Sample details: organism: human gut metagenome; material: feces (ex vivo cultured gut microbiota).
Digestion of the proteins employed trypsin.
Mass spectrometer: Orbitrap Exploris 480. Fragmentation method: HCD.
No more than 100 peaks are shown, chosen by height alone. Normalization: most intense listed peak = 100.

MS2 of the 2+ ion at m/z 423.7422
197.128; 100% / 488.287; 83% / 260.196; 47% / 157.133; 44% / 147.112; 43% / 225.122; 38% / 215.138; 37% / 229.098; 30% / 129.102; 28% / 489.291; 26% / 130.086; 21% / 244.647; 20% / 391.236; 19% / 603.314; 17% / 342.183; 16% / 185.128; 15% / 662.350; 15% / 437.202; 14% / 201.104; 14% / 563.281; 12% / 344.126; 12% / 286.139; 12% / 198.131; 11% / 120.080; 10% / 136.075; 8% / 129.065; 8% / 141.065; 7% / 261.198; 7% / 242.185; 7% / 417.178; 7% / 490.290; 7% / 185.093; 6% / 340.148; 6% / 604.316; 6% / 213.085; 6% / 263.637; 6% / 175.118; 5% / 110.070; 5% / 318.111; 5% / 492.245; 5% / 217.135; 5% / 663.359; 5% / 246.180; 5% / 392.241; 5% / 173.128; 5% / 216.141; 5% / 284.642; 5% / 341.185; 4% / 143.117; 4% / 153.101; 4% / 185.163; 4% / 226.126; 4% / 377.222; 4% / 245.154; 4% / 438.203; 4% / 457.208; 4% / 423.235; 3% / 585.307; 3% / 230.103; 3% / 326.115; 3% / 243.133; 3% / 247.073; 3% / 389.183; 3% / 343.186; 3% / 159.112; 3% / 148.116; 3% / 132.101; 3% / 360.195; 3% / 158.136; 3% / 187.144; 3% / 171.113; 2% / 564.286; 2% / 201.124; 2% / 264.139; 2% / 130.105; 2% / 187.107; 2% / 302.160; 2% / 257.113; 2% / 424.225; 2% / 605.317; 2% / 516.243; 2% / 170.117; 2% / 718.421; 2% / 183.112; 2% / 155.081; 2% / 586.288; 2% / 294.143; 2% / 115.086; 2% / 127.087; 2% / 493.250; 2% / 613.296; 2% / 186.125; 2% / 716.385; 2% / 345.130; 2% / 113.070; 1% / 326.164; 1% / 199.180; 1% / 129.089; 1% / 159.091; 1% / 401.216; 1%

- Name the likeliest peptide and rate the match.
  ALVADMVK (firm, 99%)

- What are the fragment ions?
  147.112 = y1 +K; 246.180 = y2 +V; 377.222 = y3 +M; 492.245 = y4 +D; 563.281 = y5 +A; 662.350 = y6 +V; 185.128 = b2 +AL; 129.102 = y1-H2O; 130.086 = y1-NH3; 360.195 = y3-NH3; 157.133 = a2; 130.105 = y1-H2O 13C; 148.116 = y1 13C; 158.136 = a2 13C; 493.250 = y4 13C; 564.286 = y5 13C; 663.359 = y6 13C

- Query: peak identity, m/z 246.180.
  m/z 246.180 is labelled y2, which refers to the last 2 residues (VK), charge 1+.

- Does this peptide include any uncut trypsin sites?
  No, none.

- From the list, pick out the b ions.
  b2.